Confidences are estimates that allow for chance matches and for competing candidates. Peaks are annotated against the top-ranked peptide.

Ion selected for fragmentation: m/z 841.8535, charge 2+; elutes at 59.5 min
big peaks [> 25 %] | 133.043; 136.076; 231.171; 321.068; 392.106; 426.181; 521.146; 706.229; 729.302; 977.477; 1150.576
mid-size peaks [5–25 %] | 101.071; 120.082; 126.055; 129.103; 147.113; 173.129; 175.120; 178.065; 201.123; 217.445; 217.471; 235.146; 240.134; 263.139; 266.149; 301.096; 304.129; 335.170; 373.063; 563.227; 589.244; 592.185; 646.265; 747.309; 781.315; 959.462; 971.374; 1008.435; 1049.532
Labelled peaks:
m/z 231.171: y2 +VL
m/z 977.477: y9
m/z 321.068: b2 +C[Carbamidomethyl]C[Carbamidomethyl]
m/z 392.106: b3 +A
m/z 521.146: b4 +E
m/z 592.185: b5 +A
m/z 706.229: b6 +N
m/z 971.374: b9 +PPA
m/z 959.462: y9-H2O
m/z 133.043: a1
m/z 173.129: int. TV-CO
m/z 201.123: int. TV
m/z 266.149: int. PPA
m/z 426.181: int. PPAC[Carbamidomethyl]
m/z 589.244: int. PPAC[Carbamidomethyl]Y
m/z 646.265: int. PPAC[Carbamidomethyl]YG
m/z 136.076: immonium Y
Sequence: C[Carbamidomethyl]C[Carbamidomethyl]AEANPPAC[Carbamidomethyl]YGTVL
Probability correct: 99%
Could also be: n/a
Elemental formula: C69H107N19O24S3
Calculated monoisotopic mass: 1681.6898 Da
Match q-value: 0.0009
Protein: Albumin (Alb, P07724)
Termini: one end was not made by the enzyme
Order taken from the database: P7-A9, C10-T13, V14-L15

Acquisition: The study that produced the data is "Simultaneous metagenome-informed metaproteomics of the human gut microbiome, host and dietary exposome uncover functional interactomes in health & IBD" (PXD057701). The study covers Homo sapiens and Mus musculus. Digestion of the proteins employed trypsin. Fragmented by HCD.